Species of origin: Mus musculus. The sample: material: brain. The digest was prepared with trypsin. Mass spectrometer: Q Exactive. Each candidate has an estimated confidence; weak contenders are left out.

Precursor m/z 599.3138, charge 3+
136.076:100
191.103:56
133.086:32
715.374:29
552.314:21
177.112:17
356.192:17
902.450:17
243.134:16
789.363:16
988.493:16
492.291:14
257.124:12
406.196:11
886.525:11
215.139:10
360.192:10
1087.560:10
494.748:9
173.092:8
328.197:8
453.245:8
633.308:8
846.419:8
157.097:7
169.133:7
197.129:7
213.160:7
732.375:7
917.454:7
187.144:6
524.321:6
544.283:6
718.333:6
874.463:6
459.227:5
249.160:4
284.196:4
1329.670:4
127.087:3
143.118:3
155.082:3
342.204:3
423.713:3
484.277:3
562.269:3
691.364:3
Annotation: Imm-Y 136.076; b2+ 157.097; internal PV-CO 169.133; y2-H2O+ 173.092; internal LT-CO 187.144; y2+ 191.103; internal PV 197.129; internal VL 213.160; internal LT 215.139; internal LE 243.134; internal GAGA 257.124; internal AVL 284.196; a5+ 328.197; internal VLE 342.204; b5+ 356.192; internal PVY 360.192; internal LEY 406.196; b6+ 453.245; a7+ 524.321; b7+ 552.314; internal PVYMA 562.269; internal PVYMAA 633.308; y6-H2O+ 691.364; b8+ 715.374; b9+ 846.419; b10+ 917.454; b11+ 988.493; b12+ 1087.560
Candidate sequences: {"VGAGAPVYMAAVLEYLTA": "secure, 99%"}
PTMs: none
Formula: C83H130N18O24S
Monoisotopic mass: 1794.9226 Da
Mass error: -1.7 ppm
Matched intensity: 71%
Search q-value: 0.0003
Observed mass: 1794.920 Da
Residues the ladder does not order: V1-G2, A3-A5, L13-L16, T17-A18